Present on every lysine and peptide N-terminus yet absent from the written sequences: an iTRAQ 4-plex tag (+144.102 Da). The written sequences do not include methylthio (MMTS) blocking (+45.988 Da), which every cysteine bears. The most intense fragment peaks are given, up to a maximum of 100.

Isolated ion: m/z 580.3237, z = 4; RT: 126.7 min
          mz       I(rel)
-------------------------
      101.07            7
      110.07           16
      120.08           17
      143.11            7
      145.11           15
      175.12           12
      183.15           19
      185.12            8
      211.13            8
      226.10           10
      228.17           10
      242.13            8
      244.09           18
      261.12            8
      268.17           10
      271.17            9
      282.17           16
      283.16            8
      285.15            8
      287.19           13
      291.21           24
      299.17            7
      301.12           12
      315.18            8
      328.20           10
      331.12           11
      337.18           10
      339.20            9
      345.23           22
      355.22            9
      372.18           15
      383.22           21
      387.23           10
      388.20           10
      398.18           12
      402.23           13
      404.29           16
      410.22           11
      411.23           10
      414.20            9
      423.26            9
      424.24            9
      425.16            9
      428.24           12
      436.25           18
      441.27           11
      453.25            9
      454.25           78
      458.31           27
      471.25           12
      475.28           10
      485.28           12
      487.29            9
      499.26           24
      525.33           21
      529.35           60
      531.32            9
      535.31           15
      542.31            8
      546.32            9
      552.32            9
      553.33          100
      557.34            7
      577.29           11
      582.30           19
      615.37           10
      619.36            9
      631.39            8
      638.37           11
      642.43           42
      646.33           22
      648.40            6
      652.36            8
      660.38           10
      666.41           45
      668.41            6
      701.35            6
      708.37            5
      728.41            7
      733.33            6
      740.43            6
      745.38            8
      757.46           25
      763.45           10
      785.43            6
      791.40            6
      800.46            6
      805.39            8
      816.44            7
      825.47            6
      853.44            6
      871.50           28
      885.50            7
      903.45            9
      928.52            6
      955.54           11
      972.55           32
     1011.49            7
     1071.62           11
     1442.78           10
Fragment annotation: 175.12 y1+ +R, 345.23 y3+ +GL, 458.31 y4+ +L, 529.35 y5+ +A, 642.43 y6+ +I, 757.46 y7+ +D, 871.50 y8+ +N, 436.25 y8++, 972.55 y9+ +T, 1071.62 y10+ +V, 1442.78 y14+, 282.17 b1+ +H, 383.22 b2+ +T, 454.25 b3+ +A, 553.33 b4+ +V, 666.41 b5+ +I, 763.45 b6+ +P, 271.17 y2-NH3+, 328.20 y3-NH3+, 740.43 y7-NH3+, 535.31 b4-H2O+, 648.40 b5-H2O+, 355.22 a2+, 244.09 internal DQ, 331.12 internal TND, 414.20 internal NDIA, 110.07 immonium H
Matches:
* HTAVIPIAGDQVTNDIALGLR	0.99
Share of listed intensity explained: 47% | Backbone bonds with an ion: 16 of 20 | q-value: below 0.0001 | Observed mass: 2317.266 Da | Order taken from the database: A8-Q11, G19-L20

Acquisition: The sample was prepared from Acidithiobacillus ferrooxidans ATCC 53993. Proteins were proteolysed with trypsin. Instrument of acquisition: TripleTOF 5600.